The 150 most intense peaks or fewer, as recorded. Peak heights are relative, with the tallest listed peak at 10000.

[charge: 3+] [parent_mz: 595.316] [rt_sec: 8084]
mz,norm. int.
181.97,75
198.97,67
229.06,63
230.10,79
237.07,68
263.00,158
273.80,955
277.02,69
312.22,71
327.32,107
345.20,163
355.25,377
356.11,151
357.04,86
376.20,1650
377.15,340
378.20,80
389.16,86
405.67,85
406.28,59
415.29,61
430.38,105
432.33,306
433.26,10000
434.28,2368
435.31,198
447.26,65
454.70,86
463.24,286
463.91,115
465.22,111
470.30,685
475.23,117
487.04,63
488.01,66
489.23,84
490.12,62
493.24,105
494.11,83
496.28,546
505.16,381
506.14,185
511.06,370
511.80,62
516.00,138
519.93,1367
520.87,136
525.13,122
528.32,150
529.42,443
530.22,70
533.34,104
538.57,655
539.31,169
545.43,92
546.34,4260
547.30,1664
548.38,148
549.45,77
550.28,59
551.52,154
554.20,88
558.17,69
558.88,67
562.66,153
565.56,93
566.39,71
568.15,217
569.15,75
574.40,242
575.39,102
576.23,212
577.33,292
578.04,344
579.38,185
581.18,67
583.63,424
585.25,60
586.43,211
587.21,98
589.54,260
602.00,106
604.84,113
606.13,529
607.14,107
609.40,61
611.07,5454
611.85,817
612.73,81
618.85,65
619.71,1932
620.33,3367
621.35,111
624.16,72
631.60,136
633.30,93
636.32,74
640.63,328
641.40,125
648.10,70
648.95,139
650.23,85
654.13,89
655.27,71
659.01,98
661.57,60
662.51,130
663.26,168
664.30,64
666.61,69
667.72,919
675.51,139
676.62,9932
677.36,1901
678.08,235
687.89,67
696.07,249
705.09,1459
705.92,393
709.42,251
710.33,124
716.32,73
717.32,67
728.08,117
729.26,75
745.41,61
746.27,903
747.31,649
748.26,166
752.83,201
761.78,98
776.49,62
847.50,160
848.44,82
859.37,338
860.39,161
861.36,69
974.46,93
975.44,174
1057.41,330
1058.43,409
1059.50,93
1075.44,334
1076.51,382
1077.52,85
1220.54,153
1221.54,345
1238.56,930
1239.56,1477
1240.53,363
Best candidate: DM(+15.99)LEAGILDTYLGK(+229.16) - 0.99
Mods: oxidation on M2 and a TMT 6/10/11-plex tag on K14; Elemental formula: C76[13C]4H131N16[15N]O26S; Theoretical neutral mass: 1782.9276 Da; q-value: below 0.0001; Taxon: Homo sapiens; Order taken from the database: D1-E4, G6-I7, D9-T10
Fragment annotation:
273.80 y3^2
355.25 y4^2
376.20 y1
377.15 y1 M+1
433.26 y2
434.28 y2 M+1
463.24 y6^2
505.16 b4
519.93 y7^2
546.34 y3
547.30 y3 M+1
576.23 b5
611.07 b11-18^2
619.71 b11^2
640.63 y10^2
667.72 b12-18^2 or b12-17^2
676.62 b12^2
705.09 y11^2 or b13^2
709.42 y4
710.33 y4 M+1
746.27 b7
859.37 b8
860.39 b8 M+1
1057.41 b10-18
1075.44 b10
1238.56 b11

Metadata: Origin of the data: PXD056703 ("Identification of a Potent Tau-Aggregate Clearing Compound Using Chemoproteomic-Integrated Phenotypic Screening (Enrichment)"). The sample material stems from Homo sapiens. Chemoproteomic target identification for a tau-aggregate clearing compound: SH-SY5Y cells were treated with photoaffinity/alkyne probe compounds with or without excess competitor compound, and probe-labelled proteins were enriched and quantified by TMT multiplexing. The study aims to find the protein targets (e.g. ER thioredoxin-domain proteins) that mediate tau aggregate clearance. Recorded for this sample: strain: SH-SY5Y; material: cell lysate; extract: streptavidin enrichment of probe-labelled proteins. enzyme=trypsin. Instrument: Orbitrap Fusion Lumos (fragmentation by CID). Low-resolution MS/MS; allow 0.5 m/z on fragment masses.